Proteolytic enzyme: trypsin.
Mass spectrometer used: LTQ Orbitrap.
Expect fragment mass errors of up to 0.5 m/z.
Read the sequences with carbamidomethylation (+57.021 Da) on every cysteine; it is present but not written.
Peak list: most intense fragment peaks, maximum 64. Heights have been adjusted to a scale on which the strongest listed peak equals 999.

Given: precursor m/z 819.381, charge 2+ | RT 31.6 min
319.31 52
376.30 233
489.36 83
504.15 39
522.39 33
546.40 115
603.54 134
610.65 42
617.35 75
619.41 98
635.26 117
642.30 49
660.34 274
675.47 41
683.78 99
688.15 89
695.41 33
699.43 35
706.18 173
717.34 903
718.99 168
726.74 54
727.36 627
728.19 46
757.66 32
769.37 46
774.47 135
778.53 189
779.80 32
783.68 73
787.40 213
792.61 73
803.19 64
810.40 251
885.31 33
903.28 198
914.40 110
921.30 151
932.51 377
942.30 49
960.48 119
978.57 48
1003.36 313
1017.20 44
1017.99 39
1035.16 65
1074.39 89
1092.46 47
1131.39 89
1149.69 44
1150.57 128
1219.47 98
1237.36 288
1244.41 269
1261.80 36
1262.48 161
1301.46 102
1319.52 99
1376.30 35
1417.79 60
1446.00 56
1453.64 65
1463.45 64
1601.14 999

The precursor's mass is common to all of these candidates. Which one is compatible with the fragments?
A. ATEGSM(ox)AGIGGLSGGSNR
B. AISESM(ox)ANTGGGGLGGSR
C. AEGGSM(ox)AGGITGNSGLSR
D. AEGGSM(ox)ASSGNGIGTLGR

B = AISESM(ox)ANTGGGGLGGSR. The matched b and y ions number 4 for A, 27 for B, 4 for C and 4 for D.

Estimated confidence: 0.99
Peak annotations:
y3+ 319.31
y4+ 376.30
y5+ 489.36
y6+ 546.40
y7+ 603.54
y8+ 660.34
y9+ 717.34
y11+ 932.51
y12+ 1003.36
y13+ 1150.57
y14+ 1237.36
y14++ 619.41
y15++ 683.78
y16+ 1453.64
y16++ 727.36
b6+ 635.26
b7+ 706.18
b9+ 921.30
b10+ 978.57
b12+ 1092.46
b13+ 1149.69
b14+ 1262.48
b15+ 1319.52
b17+ 1463.45
y8-H2O+ 642.30
y9-H2O+ 699.43
y11-H2O+ 914.40
y14-H2O+ 1219.47
b6-H2O+ 617.35
b7-H2O+ 688.15
b8-NH3+ 803.19
b9-H2O+ 903.28
b10-H2O+ 960.48
b12-H2O+ 1074.39
b13-H2O+ 1131.39
b14-H2O+ 1244.41
b15-H2O+ 1301.46
precursor-H2O++ 810.40